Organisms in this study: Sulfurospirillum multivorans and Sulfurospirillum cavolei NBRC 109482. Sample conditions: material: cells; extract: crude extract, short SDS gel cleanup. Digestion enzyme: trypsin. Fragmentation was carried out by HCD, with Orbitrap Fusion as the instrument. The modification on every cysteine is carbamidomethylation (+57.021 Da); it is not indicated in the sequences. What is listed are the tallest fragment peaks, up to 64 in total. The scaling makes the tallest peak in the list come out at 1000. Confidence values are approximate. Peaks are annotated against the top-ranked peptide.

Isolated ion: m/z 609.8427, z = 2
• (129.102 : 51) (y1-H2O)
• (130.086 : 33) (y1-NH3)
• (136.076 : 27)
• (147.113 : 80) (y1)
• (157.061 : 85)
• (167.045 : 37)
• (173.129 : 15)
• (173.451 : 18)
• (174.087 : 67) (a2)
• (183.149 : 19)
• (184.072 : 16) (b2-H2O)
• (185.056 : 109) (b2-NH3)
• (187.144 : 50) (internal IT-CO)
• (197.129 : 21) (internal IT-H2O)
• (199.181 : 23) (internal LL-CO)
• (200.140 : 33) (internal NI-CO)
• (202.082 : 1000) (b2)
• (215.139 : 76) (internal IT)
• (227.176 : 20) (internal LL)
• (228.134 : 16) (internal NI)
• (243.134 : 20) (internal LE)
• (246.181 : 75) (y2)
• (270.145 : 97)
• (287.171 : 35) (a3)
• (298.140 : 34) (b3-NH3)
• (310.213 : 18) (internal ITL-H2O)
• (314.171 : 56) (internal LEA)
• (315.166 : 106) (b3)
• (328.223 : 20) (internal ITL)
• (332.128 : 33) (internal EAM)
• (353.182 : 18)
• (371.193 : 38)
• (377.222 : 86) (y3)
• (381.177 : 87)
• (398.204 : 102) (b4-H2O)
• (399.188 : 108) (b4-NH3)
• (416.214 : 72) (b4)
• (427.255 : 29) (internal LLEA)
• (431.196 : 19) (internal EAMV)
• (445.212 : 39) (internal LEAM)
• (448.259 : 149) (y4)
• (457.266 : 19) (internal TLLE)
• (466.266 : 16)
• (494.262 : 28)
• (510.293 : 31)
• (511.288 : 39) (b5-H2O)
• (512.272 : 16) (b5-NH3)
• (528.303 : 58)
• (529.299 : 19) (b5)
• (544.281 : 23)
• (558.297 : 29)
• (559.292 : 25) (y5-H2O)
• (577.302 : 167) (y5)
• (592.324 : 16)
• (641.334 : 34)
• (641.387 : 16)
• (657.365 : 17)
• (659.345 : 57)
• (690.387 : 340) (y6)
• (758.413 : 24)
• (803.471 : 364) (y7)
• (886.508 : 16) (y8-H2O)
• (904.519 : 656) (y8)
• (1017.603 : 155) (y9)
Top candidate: SNITLLEAMVK [99%]
PTMs: none
Chemical formula: C53H95N13O17S
Calculated monoisotopic mass: 1217.6690 Da
Error: +1.5 ppm
Explained intensity: 85%
Backbone bonds with an ion: 9 of 10
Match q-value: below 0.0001
Measured neutral mass: 1217.671 Da
Stretches of unproven order: S1-N2